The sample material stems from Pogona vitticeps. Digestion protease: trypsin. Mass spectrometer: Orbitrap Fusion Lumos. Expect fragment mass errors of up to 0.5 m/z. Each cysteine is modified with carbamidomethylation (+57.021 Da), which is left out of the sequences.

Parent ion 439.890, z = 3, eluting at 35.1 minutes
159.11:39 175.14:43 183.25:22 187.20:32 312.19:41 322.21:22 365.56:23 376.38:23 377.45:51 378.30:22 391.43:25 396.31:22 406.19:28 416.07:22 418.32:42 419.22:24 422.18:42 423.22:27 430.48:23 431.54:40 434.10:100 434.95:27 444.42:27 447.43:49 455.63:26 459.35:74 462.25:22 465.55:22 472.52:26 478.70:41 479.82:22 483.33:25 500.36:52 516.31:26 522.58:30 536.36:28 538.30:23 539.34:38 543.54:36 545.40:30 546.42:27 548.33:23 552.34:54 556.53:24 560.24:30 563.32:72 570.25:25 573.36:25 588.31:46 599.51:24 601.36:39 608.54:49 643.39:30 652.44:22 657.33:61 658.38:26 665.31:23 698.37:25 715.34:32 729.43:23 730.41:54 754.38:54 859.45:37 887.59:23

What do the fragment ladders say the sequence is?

From precursor m/z 439.890 and charge 3+, the neutral mass comes to 1316.648 Da.

Series: y; read from: C-terminus; start: water plus a proton (19.018):
y1 175.14: +156.12 = R
y2 312.19: +137.05 = H
y3 459.35: +147.16 = F
y4 588.31: +128.96 = E
Last y -> MH+ (whole peptide): 729.35 = a stretch that the mass alone does not identify

b series, N-terminal end first, starting from the mass of a proton (1.007):
b(n) 500.36: +499.35 = a stretch that the mass alone does not identify
b(n) 601.36: +101.00 = T
b(n) 730.41: +129.05 = E
b(n) 859.45: +129.04 = E
Gap between the last b ion and the whole peptide (MH+, less water): 440.19 = a stretch that the mass alone does not identify

Result: [499.35 Da]TEEFHR, incomplete where a mass is shown.

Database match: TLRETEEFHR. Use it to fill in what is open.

- TLRE: calculated 499.275, observed 499.35
Calculated mass 1316.647 Da; observed 1316.648 Da.

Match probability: 99%
Fragment ions: 175.14 (y1+); 187.20 (a2+); 312.19 (y2+); 430.48 (b7++); 434.10 (prec-H2O+++); 459.35 (y3+); 483.33 (b4-NH3+); 500.36 (b4+); 552.34 (y8++); 588.31 (y4+); 601.36 (b5+); 730.41 (b6+); 859.45 (b7+)